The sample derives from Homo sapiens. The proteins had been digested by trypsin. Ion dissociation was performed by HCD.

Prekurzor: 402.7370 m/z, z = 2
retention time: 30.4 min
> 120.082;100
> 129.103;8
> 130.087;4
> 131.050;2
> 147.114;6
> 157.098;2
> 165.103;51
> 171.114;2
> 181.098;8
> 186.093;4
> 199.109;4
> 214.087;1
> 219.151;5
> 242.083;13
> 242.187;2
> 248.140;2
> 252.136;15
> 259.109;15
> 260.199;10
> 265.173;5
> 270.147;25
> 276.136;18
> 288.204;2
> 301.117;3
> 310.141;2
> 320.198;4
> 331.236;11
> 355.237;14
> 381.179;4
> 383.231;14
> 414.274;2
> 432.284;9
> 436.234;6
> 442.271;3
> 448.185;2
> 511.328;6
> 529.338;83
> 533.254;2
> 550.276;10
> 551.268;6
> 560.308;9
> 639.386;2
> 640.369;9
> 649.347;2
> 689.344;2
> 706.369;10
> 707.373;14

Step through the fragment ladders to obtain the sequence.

Precursor (2+) at m/z 402.7370: neutral mass 803.459 Da.

Beginning at water plus a proton (19.018), read the y ions from the C-terminus:
y1 147.114: +128.096 = K
y2 260.199: +113.085 = L/I
y3 331.236: +71.037 = A
y4 432.284: +101.048 = T
y5 529.338: +97.054 = P
Beyond the last y ion, up to the whole peptide (MH+): 275.13 = a gap, perhaps F + Q, or K + M(+15.99)

Sequence with mass gaps: (275.13 Da)PTALK. Read L as L or I.

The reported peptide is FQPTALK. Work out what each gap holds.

FQ weighs 275.127, for the gap of 275.13.
Total: 803.454 Da calculated, 803.459 Da from the precursor.

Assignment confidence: 99%
Annotated peaks: 120.08 = Imm-F | 529.34 = y5 | 270.15 = int. PTA | 276.14 = b2 | 252.14 = int. PTA-H2O | 259.11 = b2-NH3 | 383.23 = int. PTAL | 331.24 = y3 | 260.20 = y2 | 432.28 = y4 | 640.37 = y6-NH3 | 181.10 = int. PT-H2O | 129.10 = y1-H2O | 147.11 = y1 | 511.33 = y5-H2O | 265.17 = y5++ | 199.11 = int. PT | 320.20 = y6-H2O++ | 130.09 = y1-NH3 | 171.11 = int. PT-CO | 248.14 = a2 | 414.27 = y4-H2O | 639.39 = y6-H2O | 242.19 = y2-H2O